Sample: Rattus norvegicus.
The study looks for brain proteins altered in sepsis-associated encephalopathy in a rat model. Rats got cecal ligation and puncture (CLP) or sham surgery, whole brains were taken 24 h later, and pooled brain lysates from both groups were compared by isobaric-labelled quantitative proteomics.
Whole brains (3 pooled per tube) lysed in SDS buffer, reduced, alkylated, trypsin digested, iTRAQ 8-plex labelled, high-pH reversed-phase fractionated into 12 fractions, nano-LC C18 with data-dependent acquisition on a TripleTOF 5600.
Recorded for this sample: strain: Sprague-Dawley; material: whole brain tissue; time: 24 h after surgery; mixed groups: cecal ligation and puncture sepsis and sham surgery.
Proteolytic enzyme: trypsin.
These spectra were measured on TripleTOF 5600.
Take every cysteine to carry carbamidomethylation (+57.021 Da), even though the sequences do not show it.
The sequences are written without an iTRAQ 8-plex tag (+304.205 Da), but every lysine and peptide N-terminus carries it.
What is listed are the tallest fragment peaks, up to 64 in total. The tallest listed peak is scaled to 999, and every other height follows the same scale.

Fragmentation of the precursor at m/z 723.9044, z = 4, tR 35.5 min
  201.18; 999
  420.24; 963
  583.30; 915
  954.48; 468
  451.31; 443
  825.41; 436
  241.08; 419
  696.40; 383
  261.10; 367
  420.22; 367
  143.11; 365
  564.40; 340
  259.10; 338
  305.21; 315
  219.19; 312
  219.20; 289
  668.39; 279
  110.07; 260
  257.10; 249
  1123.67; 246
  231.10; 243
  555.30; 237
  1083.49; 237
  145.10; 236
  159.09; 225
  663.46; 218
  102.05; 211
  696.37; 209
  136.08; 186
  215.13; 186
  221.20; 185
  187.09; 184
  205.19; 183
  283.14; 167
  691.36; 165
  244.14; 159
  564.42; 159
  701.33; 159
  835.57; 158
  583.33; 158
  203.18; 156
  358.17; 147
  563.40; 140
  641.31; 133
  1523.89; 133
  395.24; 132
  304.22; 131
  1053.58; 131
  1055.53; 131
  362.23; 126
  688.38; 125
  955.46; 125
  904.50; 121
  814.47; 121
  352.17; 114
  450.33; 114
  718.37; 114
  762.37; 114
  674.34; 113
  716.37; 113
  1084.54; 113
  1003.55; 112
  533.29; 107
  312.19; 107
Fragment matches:
y1+	451.31
y2+	564.40
y3+	663.46
b1+	420.24
b2+	583.30
b3+	696.37
b4+	825.41
b5+	954.48
b6+	1083.49
a2+	555.30
a3+	668.39
Imm-E	102.05
Imm-Y	136.08
cleaved tag	305.21
Putative peptide: DYIEEEVTDEKGNVVLK
Confidence: 90%
Competing matches: none close
Mods: only the fixed ones
Molecular formula: C107[13C]21H210N29[15N]3O42
Monoisotopic mass: 2891.5896 Da
Precursor mass error: -0.4 ppm
Bond coverage: 9 of 16
Measured neutral mass: 2891.588 Da
Residues the ladder does not order: V7-V14